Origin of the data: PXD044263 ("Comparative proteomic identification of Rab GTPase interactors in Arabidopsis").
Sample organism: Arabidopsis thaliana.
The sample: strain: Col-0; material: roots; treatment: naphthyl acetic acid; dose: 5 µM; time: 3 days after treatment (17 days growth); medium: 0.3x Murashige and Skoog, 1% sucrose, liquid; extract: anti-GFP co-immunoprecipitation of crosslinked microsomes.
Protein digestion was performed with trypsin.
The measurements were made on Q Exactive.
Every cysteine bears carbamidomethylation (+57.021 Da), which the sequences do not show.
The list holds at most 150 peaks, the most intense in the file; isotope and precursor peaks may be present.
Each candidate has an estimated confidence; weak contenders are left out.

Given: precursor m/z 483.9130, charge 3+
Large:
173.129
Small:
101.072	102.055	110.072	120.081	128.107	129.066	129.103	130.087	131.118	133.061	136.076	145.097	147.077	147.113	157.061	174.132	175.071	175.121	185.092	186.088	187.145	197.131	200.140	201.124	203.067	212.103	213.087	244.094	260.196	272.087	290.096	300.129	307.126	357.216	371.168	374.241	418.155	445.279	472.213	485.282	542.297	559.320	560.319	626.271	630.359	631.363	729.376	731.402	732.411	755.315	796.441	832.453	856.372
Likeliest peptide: SISSDQTTANANIK (firm)
Mods: none; Chemical formula: C58H100N18O25; Monoisotopic mass: 1448.7107 Da; Bonds covered: 9 of 13; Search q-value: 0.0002; Order taken from the database: S1-I2, S3-Q6
Peak labels: 101.072 imm. Q, 129.103 y1-H2O, 130.087 y1-NH3, 147.077 internal SS-CO, 147.113 y1, 157.061 internal SS-H2O, 173.129 a2, 174.132 a2 isotope, 175.071 internal SS, 186.088 internal AN, 201.124 b2, 203.067 internal SD, 244.094 internal DQ, 260.196 y2, 272.087 internal SSD-H2O, 290.096 internal SSD, 300.129 internal NAN, 357.216 y3-NH3, 371.168 internal ANAN, 374.241 y3, 418.155 internal SSDQ, 445.279 y4, 542.297 y5-NH3, 559.320 y5, 560.319 y5 isotope, 630.359 y6, 631.363 y6 isotope, 731.402 y7, 732.411 y7 isotope, 832.453 y8